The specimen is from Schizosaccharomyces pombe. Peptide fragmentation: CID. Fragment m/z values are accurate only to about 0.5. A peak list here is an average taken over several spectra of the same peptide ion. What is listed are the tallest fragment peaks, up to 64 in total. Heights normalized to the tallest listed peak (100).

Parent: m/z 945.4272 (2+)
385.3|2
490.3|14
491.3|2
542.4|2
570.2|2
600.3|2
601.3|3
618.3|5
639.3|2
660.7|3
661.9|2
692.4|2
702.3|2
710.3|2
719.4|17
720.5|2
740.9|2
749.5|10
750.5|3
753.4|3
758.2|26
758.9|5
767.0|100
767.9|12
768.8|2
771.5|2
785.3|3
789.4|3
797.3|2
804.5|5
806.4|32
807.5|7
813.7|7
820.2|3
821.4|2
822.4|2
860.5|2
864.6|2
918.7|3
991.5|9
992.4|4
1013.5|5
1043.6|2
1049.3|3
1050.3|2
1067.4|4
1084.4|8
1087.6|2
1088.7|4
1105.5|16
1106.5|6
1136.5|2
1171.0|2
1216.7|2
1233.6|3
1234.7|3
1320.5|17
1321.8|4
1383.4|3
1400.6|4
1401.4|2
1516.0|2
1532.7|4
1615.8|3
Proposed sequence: VEEPDSQNNASTQSQQK, 99%
Modifications: none; Calculated monoisotopic mass: 1888.8399 Da; Bond coverage: 11 of 16; From protein: Transcription initiation factor IIF subunit alpha (tfg1, O94416); Residues: 24-40
Fragment annotation: 490.3 y4, 618.3 y5, 719.4 y6, 806.4 y7, 991.5 y9, 1105.5 y10, 1233.6 y11, 1320.5 y12, 1532.7 y14, 767.0 y14²⁺, 570.2 b5, 785.3 b7, 1013.5 b9, 1084.4 b10, 1400.6 b13, 1615.8 b15, 385.3 y3-H2O, 600.3 y5-H2O, 601.3 y5-NH3, 702.3 y6-NH3, 789.4 y7-NH3, 860.5 y8-NH3, 1087.6 y10-H2O, 639.3 b6-H2O, 1067.4 b10-NH3, 542.4 a5, 491.3 y4 iso1, 720.5 y6 iso1, 807.5 y7 iso1, 992.4 y9 iso1, 1106.5 y10 iso1, 1401.4 b13 iso1